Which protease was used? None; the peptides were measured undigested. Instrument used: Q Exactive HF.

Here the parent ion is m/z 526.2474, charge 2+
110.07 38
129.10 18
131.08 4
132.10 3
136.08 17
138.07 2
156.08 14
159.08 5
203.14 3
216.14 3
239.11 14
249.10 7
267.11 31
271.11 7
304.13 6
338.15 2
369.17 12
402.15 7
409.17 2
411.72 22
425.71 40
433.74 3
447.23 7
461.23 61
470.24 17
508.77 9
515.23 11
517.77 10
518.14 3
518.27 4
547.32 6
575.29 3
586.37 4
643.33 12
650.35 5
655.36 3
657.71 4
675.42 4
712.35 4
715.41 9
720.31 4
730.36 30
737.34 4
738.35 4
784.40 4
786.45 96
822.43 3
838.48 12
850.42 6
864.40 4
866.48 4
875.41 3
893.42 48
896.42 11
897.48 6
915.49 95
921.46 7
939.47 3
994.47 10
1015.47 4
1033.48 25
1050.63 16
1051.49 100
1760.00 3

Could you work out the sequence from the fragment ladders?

The precursor ion at m/z 526.2474 carries charge 2+, so its neutral mass is 1050.480 Da.

Reading the y ions from the C-terminus, with water plus a proton (19.018) as the start:
y1 156.08: +137.06 = H
y2 271.11: +115.03 = D
y3 402.15: +131.04 = M
y4 515.23: +113.08 = L/I
y5 643.33: +128.10 = K
y6 730.36: +87.03 = S
y7 893.42: +163.06 = Y
y8 994.47: +101.05 = T
What is left from the last y ion to MH+: 57.02 = G

For the b series, read from the N-terminus and start from a proton (1.007):
b2 159.08: +158.07 = a gap, perhaps A + S, or G + T
b4 409.17: +250.09 = a gap, perhaps C + F, or S + Y
b6 650.35: +241.18 = a gap, perhaps K + L/I
b8 896.42: +246.07 = a gap, perhaps D + M
From the last b ion to the whole peptide (MH+, less water): 137.06 = H

The match is GTYSKIMDH (calculated mass 1050.480 Da). The mass differences alone cannot distinguish L from I.

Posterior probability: 0.99
Annotated peaks: precursor 1051.49 | y7 893.42 | imm H 110.07 | y6 730.36 | imm Y 136.08 | y1 156.08 | y5 643.33 | b8 896.42 | y4 515.23 | y8 994.47 | y3 402.15 | y2 271.11 | b3-H2O 304.13 | b6 650.35 | b2 159.08 | a2 131.08 | y6-H2O 712.35 | y7-H2O 875.41 | y1-H2O 138.07 | b4 409.17
Likely also present: HEAERNIAL, charge 2, m/z 526.78; its peaks: y1 132.10 | y2 203.14 | b2 267.11 | b3 338.15 | y5 586.37 | y6 715.41 | b6 737.34 | y7 786.45 | b7 850.42 | y8 915.49 | b8 921.46